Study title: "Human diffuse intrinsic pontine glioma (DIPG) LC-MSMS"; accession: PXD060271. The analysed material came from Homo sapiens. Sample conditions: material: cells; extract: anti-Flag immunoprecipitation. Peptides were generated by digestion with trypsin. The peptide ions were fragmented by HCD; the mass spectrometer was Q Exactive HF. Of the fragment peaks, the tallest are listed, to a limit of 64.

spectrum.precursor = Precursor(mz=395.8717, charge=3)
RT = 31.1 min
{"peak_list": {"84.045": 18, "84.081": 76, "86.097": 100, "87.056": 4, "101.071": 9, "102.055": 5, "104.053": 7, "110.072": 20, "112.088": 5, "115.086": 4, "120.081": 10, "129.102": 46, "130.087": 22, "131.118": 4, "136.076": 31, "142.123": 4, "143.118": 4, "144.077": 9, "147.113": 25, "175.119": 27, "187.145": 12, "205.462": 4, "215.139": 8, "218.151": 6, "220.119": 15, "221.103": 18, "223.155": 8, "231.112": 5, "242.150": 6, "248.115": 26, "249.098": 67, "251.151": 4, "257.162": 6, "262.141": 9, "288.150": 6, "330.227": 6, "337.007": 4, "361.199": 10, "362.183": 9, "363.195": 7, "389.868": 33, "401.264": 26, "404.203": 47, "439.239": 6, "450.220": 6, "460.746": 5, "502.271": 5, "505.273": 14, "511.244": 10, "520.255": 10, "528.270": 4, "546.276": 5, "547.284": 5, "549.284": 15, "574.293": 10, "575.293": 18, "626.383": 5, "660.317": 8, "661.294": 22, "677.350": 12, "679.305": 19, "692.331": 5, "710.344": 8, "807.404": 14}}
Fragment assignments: 84.045 [E-H2O immonium], 84.081 [K-NH3 immonium], 86.097 [L/I immonium], 101.071 [a1], 102.055 [E immonium], 110.072 [H immonium], 112.088 [R-NH3 immonium], 129.102 [y1-H2O], 130.087 [y1-NH3], 136.076 [Y immonium], 147.113 [y1], 223.155 [internal HI-CO], 248.115 [b2-H2O], 249.098 [b2-NH3], 251.151 [internal HI], 262.141 [y2], 361.199 [b3-H2O], 362.183 [b3-NH3], 389.868 [precursor-H2O+++], 404.203 [y6++], 460.746 [y7++], 511.244 [b8-H2O++], 520.255 [b8++], 547.284 [y4], 661.294 [internal PYRED], 692.331 [y5-H2O], 710.344 [y5], 807.404 [y6]
Candidates, best first:
* QHIPYREDK (confidence 0.99)
Modifications: none; Calculated mass: 1184.5938 Da; Share of listed intensity explained: 66%; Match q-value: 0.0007; Precursor neutral mass: 1184.593 Da; Residues whose order the peaks leave open: Q1-H2, R6-E7